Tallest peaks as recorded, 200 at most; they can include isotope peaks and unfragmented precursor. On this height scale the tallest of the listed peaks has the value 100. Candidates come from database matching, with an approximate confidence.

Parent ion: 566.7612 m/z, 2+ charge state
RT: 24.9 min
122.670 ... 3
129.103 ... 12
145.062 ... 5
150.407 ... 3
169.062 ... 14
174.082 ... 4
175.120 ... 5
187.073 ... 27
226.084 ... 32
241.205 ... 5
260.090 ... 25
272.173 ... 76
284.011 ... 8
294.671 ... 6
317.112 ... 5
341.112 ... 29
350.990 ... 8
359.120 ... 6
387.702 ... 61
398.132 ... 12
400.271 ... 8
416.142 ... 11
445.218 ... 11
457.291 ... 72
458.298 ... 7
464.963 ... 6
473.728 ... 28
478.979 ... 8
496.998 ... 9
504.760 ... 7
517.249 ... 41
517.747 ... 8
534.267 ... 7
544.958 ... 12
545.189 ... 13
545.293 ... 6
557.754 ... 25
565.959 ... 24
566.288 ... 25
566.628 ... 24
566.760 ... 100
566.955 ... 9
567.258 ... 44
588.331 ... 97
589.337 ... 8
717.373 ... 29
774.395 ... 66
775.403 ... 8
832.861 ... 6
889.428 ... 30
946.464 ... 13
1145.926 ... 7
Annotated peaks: 175.120 (y1 +R) | 272.173 (y2 +P) | 400.271 (y3 +K) | 457.291 (y4 +G) | 588.331 (y5 +M) | 294.671 (y5 2+) | 717.373 (y6 +E) | 774.395 (y7 +G) | 387.702 (y7 2+) | 889.428 (y8 +D) | 445.218 (y8 2+) | 946.464 (y9 +G) | 473.728 (y9 2+) | 517.249 (y10 2+ +S) | 187.073 (b2 +[Acetyl]-GS) | 359.120 (b4 +GD) | 416.142 (b5 +G) | 545.189 (b6 +E) | 169.062 (b2-H2O) | 226.084 (b3-H2O) | 341.112 (b4-H2O) | 398.132 (b5-H2O) | 557.754 (p-H2O 2+) | 566.760 (p 2+) | 145.062 (int SG) | 260.090 (int SGD) | 317.112 (int SGDG) | 458.298 (y4 isotope) | 517.747 (y10 2+ isotope) | 567.258 (p 2+ isotope) | 589.337 (y5 isotope) | 775.403 (y7 isotope)
Top candidate: [Acetyl]-GSGDGEMGKPR
How sure: near certain
Could also be: nothing close
Mods: acetylation on the N-terminus; Calculated mass: 1131.4979 Da; Error: +8.8 ppm; Explained intensity: 83%; Cleavages seen: 10 of 10

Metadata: This sample is of Homo sapiens origin. The protein sample was treated with trypsin for digestion. How were the ions fragmented? By HCD.